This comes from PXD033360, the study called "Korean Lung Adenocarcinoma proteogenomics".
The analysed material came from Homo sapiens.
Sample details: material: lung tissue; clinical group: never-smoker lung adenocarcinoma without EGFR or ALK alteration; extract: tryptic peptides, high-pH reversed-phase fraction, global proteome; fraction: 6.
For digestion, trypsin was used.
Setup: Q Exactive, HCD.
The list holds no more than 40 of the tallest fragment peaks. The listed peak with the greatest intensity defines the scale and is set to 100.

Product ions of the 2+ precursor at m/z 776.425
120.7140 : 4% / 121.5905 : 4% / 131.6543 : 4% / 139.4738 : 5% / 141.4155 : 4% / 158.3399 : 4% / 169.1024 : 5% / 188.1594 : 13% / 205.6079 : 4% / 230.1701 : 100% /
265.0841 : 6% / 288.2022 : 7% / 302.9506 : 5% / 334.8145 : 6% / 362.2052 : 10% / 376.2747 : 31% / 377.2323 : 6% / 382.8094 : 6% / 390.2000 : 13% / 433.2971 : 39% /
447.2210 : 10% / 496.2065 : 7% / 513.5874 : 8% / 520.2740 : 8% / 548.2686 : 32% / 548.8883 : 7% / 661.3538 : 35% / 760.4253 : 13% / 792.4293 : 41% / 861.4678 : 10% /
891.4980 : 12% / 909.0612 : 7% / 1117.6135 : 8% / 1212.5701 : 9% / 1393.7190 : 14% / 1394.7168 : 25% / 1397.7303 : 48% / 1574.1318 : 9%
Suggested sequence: (+229.16)-C(+57.02)GTIVTEEGK(+229.16) - 99%
Explained intensity: 61%
Bonds covered: 8 of 9
Observed mass: 1550.835 Da
Cleavage: one end was not made by the enzyme
Explained peaks:
120.7140 : 4% [n/a] / 121.5905 : 4% [n/a] / 131.6543 : 4% [n/a] / 139.4738 : 5% [n/a] / 141.4155 : 4% [n/a] / 158.3399 : 4% [n/a] / 169.1024 : 5% [n/a] / 188.1594 : 13% [n/a] / 205.6079 : 4% [n/a] / 230.1701 : 100% [intact tag] /
265.0841 : 6% [n/a] / 288.2022 : 7% [n/a] / 302.9506 : 5% [n/a] / 334.8145 : 6% [n/a] / 362.2052 : 10% [a(1)] / 376.2747 : 31% [y(1)] / 377.2323 : 6% [n/a] / 382.8094 : 6% [n/a] / 390.2000 : 13% [b(1)] / 433.2971 : 39% [y(2)] /
447.2210 : 10% [b(2)] / 496.2065 : 7% [n/a] / 513.5874 : 8% [n/a] / 520.2740 : 8% [a(3)] / 548.2686 : 32% [b(3)] / 548.8883 : 7% [n/a] / 661.3538 : 35% [b(4)] / 760.4253 : 13% [b(5)] / 792.4293 : 41% [y(5)] / 861.4678 : 10% [b(6)] /
891.4980 : 12% [y(6)] / 909.0612 : 7% [n/a] / 1117.6135 : 8% [n/a] / 1212.5701 : 9% [n/a] / 1393.7190 : 14% [n/a] / 1394.7168 : 25% [n/a] / 1397.7303 : 48% [n/a] / 1574.1318 : 9% [n/a]